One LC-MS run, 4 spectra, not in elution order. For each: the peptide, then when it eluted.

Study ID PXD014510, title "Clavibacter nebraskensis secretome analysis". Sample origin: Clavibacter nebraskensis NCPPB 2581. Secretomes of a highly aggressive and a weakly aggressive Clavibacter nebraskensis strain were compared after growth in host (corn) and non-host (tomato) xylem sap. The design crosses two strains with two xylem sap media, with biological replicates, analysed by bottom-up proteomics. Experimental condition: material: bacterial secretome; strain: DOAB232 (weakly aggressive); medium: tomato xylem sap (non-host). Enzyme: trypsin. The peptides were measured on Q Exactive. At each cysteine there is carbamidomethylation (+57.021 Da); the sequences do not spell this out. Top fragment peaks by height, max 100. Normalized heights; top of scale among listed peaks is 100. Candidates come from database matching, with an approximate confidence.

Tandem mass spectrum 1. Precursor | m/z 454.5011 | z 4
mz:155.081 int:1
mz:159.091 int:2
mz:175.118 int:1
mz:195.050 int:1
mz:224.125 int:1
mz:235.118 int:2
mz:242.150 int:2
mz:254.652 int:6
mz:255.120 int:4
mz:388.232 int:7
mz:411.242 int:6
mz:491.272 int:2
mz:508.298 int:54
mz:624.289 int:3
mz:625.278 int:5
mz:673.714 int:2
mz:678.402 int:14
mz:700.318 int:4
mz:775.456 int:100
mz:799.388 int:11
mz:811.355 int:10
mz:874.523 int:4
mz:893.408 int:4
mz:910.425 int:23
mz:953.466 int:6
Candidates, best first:
1) IQFQTHWVPGLPHVR, high
Fragment assignments: 775.456 = y_7, 508.298 = y_4, 678.402 = y_6, 388.232 = y_7²⁺, 254.652 = y_4²⁺, 411.242 = y_3, 874.523 = y_8, 235.118 = internal-PH, 159.091 = immonium W, 491.272 = y_4-NH3, 242.150 = b_2, 155.081 = internal-PG, 175.118 = y_1
Recorded at 48.4 min

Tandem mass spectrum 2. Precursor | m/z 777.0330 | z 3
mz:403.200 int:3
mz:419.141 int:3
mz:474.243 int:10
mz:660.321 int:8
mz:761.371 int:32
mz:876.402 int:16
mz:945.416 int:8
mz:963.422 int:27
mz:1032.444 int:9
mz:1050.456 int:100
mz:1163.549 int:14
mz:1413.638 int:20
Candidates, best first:
1) SSDEITAVLSYLSSDTWANNR, high
Fragment assignments: 1050.456 = y_9, 761.371 = y_6, 963.422 = y_8, 1413.638 = y_12, 876.402 = y_7, 1163.549 = y_10, 474.243 = y_4, 1032.444 = y_9-H2O, 945.416 = y_8-H2O, 660.321 = y_5, 419.141 = b_4, 403.200 = y_3
Recorded at 69.6 min

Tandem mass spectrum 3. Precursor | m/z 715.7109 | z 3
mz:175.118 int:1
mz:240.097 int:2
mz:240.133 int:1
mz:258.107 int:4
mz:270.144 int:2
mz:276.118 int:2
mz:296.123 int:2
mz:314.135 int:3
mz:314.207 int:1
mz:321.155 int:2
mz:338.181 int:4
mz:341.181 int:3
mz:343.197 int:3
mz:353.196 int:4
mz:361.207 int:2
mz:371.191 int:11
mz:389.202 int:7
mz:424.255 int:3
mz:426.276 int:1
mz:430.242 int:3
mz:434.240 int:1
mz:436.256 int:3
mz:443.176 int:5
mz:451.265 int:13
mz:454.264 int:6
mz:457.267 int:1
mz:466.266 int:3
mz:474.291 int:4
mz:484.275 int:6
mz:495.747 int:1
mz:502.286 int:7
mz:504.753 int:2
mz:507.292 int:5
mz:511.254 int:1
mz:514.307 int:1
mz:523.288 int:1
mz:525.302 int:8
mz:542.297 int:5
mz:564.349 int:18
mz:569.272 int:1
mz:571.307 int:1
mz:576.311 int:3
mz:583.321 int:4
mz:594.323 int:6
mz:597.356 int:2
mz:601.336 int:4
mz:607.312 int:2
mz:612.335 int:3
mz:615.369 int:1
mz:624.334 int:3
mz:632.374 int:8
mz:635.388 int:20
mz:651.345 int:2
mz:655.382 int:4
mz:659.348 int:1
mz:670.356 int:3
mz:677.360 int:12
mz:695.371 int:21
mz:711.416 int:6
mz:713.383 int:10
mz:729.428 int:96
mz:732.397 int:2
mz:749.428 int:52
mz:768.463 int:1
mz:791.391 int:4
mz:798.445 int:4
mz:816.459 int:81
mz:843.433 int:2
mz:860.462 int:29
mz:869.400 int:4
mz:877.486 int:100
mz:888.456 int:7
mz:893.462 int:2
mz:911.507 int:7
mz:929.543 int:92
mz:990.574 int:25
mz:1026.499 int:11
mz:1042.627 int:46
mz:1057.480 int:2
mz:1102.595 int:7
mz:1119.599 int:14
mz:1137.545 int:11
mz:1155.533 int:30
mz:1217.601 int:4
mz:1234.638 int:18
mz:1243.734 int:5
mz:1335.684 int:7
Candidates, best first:
1) TPAALASTPTDEIQNAIIYR, high
Fragment assignments: 877.486 = y_7, 749.428 = y_6, 860.462 = y_7-NH3, 990.574 = y_8, 695.371 = b_8-H2O, 635.388 = y_5, 1234.638 = y_10, 564.349 = y_4, 451.265 = y_3, 371.191 = internal-EIQ, 1026.499 = b_11, 1137.545 = b_12-H2O, 713.383 = b_8, 525.302 = b_6, 1102.595 = y_9-NH3, 1335.684 = y_11, 454.264 = b_5, 594.323 = b_7-H2O, 507.292 = b_6-H2O, 443.176 = internal-PTDE, 338.181 = y_2, 1217.601 = y_10-NH3, 612.335 = b_7, 341.181 = b_4, 314.135 = internal-PTD, 343.197 = internal-ALAS, 424.255 = internal-PAALA, 436.256 = b_5-H2O, 732.397 = y_6-NH3, 270.144 = b_3, 893.462 = b_10-H2O, 296.123 = internal-PTD-H2O, 321.155 = y_2-NH3, 659.348 = y_11-H2O²⁺, 175.118 = y_1, 434.240 = y_3-NH3, 240.133 = internal-PAA
Recorded at 51.5 min

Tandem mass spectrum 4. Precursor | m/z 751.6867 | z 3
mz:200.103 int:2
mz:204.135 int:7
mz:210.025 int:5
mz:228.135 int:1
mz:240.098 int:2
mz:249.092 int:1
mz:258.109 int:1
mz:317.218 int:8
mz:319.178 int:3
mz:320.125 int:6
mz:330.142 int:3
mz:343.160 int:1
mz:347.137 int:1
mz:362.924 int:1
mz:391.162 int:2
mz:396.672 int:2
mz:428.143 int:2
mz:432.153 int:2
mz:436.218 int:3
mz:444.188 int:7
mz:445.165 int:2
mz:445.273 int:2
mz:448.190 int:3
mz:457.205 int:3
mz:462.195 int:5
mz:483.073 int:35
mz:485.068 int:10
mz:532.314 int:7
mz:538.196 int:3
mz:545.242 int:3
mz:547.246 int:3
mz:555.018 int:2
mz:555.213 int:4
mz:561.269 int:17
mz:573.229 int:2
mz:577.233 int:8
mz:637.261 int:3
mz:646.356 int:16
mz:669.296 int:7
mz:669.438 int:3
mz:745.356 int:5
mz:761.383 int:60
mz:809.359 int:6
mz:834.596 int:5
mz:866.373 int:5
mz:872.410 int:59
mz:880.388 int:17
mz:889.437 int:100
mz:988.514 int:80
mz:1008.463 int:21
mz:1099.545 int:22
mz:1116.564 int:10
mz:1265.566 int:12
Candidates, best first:
1) AAGFDVTM[+15.9949]AQEQVQDNSQIGK, high
Fragment assignments: 889.437 = y_8, 988.514 = y_9, 761.383 = y_7, 872.410 = y_8-NH3, 1099.545 = y_10-NH3, 1008.463 = b_10, 561.269 = b_6, 880.388 = b_9, 646.356 = y_6, 1265.566 = b_12, 1116.564 = y_10, 317.218 = y_3, 444.188 = b_5-H2O, 532.314 = y_5, 204.135 = y_2, 809.359 = b_8, 320.125 = internal-GFD, 462.195 = b_5, 745.356 = b_8-CH4SO, 457.205 = internal-AQEQ, 448.190 = internal-TM[+15.9949]AQ, 436.218 = y_8-H2O²⁺, 330.142 = internal-NSQ, 240.098 = internal-QE-H2O, 200.103 = b_3, 391.162 = internal-AGFD, 445.273 = y_4, 347.137 = internal-M[+15.9949]AQ, 249.092 = internal-TM[+15.9949], 258.109 = internal-QE, 228.135 = internal-QV, 343.160 = internal-VQD
Recorded at 40.0 min